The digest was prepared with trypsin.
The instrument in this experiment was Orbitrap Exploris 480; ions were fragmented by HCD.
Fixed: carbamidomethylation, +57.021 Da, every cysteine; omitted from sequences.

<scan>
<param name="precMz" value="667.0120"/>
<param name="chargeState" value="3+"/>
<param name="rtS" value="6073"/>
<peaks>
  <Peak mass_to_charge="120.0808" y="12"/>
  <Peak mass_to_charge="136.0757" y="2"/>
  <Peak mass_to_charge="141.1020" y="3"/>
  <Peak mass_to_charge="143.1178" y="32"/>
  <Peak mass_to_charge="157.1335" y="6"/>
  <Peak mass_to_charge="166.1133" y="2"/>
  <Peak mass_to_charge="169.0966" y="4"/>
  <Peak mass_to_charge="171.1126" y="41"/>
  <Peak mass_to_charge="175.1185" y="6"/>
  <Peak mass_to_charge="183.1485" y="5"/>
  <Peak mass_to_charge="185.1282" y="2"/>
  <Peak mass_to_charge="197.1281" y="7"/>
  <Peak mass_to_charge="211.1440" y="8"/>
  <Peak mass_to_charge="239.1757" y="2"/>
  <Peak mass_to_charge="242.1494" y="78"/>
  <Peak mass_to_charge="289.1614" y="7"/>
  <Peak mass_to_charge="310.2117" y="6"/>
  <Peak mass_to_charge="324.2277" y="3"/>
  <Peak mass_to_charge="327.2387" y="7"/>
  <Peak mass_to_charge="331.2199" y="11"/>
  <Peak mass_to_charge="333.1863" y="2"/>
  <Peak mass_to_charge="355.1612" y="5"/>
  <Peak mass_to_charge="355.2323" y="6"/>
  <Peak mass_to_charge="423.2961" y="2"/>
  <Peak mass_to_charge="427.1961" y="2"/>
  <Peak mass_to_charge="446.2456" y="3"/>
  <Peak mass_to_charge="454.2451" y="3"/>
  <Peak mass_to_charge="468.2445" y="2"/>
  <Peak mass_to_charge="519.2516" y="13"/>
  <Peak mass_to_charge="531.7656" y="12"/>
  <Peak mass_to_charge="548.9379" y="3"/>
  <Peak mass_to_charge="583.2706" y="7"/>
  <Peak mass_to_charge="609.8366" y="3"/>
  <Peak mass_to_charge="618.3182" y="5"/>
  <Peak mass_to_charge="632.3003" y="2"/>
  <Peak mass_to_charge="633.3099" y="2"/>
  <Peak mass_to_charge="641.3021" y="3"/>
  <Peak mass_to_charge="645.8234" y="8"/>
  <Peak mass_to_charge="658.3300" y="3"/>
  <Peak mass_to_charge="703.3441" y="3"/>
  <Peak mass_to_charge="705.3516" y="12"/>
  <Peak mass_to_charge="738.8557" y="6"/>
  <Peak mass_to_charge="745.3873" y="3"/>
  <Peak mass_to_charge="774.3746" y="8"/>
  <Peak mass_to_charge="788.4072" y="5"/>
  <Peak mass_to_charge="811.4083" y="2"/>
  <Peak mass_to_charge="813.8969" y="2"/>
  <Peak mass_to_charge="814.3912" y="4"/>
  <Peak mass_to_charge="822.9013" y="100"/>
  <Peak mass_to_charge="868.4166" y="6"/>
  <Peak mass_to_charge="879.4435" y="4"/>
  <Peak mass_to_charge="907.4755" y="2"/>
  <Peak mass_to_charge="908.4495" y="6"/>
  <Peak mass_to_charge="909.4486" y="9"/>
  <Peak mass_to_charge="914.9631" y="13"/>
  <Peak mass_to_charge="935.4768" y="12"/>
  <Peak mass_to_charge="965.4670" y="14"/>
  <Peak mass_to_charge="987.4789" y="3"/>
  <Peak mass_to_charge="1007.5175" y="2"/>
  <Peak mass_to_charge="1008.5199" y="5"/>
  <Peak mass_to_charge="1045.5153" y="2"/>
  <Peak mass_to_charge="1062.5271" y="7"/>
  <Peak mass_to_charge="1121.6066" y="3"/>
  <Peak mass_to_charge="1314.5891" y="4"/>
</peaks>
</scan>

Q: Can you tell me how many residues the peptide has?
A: Residues: 19.

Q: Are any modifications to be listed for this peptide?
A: Modifications to report: none.

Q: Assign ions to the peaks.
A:
imm(Y)	136.0757
int(PA-28)	141.1020
a2	143.1178
int(IA-28)	157.1335
y2^2	166.1133
int(PA)	169.0966
b2	171.1126
y1	175.1185
int(LP-28)	183.1485
int(IA)	185.1282
int(LP)	211.1440
b3	242.1494
a4	327.2387
y2	331.2199
int(PAAD)	355.1612
b4	355.2323
y3	446.2456
int(PAADI)	468.2445
y9^2	531.7656
int(PAADID)	583.2706
y5-17	641.3021
y11^2	645.8234
y5	658.3300
y12^2	703.3441
y13^2	738.8557
y14^2	774.3746
y7-17	811.4083
y15-18^2	813.8969
y15-17^2	814.3912
y15^2	822.9013
y16^2	879.4435
y17^2	914.9631
y9	1062.5271

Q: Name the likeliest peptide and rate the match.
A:
1. GIALPAADIDAYGLPDDRR (99%)
Probably co-isolated: FLLHYNFPPYSVGETGR/3 at m/z 666.33, with y3 333.1863, y5 519.2516, y6 618.3182, y7 705.3516, b6 788.4072, y8 868.4166, b7 935.4768, y9 965.4670